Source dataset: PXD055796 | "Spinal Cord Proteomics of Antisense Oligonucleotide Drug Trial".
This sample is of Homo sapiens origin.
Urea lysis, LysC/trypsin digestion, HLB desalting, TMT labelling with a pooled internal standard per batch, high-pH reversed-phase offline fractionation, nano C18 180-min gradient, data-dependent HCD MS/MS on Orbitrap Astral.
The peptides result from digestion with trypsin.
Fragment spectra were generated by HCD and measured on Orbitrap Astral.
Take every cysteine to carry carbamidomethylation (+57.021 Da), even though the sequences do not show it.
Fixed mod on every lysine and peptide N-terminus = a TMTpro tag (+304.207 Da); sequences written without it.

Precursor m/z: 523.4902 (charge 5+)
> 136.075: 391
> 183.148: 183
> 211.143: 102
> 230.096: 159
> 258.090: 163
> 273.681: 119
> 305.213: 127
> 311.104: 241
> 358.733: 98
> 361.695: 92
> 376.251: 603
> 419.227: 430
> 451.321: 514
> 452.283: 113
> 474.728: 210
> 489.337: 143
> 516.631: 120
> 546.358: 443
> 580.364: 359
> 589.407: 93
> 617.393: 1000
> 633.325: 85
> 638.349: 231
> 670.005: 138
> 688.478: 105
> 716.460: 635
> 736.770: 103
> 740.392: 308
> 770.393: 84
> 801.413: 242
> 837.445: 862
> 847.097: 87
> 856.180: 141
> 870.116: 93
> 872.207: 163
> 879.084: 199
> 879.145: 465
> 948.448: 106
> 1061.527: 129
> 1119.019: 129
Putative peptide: AIGAVPLIQGEYM(+15.99)IPCEK, 99%
Modifications: oxidation on M13
Calculated mass: 2612.4203 Da
Precursor error: -2.2 ppm
Matched intensity: 71%
Cleavages seen: 9 of 17
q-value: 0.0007
Protein's organism: Homo sapiens
Observed mass: 2612.415 Da
Stretches of unproven order: P6-I14
Assignments:
136.075  Imm-Y
183.148  PL-CO internal
211.143  PL internal
230.096  PC-CO internal
258.090  PC internal
305.213  intact tag
311.104  YM(+15.99) internal
361.695  y(3)-H2O 2+
376.251  b(1)
419.227  y(4) 2+
451.321  y(1)
452.283  PLIQ internal
489.337  b(2)
546.358  b(3)
580.364  y(2)
617.393  b(4)
638.349  PLIQGE internal
716.460  b(5)
740.392  y(3)
837.445  y(4)